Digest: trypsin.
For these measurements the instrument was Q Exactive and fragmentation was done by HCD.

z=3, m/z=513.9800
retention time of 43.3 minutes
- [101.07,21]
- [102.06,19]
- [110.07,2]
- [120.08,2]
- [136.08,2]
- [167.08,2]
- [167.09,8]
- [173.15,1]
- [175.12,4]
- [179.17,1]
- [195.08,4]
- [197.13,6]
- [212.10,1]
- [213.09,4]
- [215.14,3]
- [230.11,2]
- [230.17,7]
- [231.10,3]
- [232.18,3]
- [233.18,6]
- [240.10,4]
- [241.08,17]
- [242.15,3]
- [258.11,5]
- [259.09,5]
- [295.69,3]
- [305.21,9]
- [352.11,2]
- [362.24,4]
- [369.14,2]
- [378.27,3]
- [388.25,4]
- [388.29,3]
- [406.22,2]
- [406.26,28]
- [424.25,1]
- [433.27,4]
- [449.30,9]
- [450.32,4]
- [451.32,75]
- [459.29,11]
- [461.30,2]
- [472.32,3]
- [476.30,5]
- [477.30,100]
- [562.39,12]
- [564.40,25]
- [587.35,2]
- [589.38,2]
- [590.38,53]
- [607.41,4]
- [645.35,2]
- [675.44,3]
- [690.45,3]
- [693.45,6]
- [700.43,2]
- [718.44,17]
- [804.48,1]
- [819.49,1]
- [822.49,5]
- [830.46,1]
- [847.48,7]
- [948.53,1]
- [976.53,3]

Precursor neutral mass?
It is 1538.918 Da, since (m/z − 1.00728) × 3 gives that value.

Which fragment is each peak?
{"immonium Q": 101.07, "immonium E": 102.06, "internal QE-CO": 230.11, "internal EE-CO": 231.10, "internal QE-H2O": 240.10, "internal EE-H2O": 241.08, "internal LQ": 242.15, "internal QE": 258.11, "internal EE": 259.09, "whole tag": 305.21, "a(1)": 378.27, "b(1)": 406.26, "a(2)": 449.30, "y(1)": 451.32, "b(2)-H2O": 459.29, "b(2)": 477.30, "a(3)": 562.39, "y(2)": 564.40, "b(3)": 590.38, "y(3)-H2O": 675.44, "a(4)": 690.45, "y(3)": 693.45, "b(4)-H2O": 700.43, "b(4)": 718.44, "y(4)-H2O": 804.48, "a(5)": 819.49, "y(4)": 822.49, "b(5)-NH3": 830.46, "b(5)": 847.48, "a(6)": 948.53, "b(6)": 976.53}

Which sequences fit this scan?
[TMTpro]-TALQEEIK[TMTpro] - near certain

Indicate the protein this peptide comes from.
Ras GTPase-activating-like protein IQGAP1 (IQGAP1, P46940), residues 1028 to 1035 (not unique: other genes encoding it, 1).